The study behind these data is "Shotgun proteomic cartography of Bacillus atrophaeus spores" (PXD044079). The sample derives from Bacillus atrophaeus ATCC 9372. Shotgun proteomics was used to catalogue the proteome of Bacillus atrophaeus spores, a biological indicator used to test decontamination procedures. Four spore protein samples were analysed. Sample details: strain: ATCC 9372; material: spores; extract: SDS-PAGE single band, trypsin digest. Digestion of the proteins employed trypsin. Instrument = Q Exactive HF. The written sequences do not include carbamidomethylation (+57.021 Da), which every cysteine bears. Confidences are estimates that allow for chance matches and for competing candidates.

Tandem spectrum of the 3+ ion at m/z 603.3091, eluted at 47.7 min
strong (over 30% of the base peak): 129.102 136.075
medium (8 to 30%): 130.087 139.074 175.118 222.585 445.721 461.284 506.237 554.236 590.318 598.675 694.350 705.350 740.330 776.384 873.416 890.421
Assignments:
imm Y 136.075
y1 175.118
y8^2+ 445.721
y4 461.284
y5 590.318
y6 705.350
y7 776.384
y8-NH3 873.416
y8 890.421
ID: LKGLYDEVNADESAKR, probable
Modifications: none; Chemical formula: C77H126N22O28; Monoisotopic mass: 1806.9112 Da; Matched intensity: 49%; Backbone bonds with an ion: 6 of 15; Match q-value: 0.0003; Residues the ladder does not order: L1-V8, S13-K15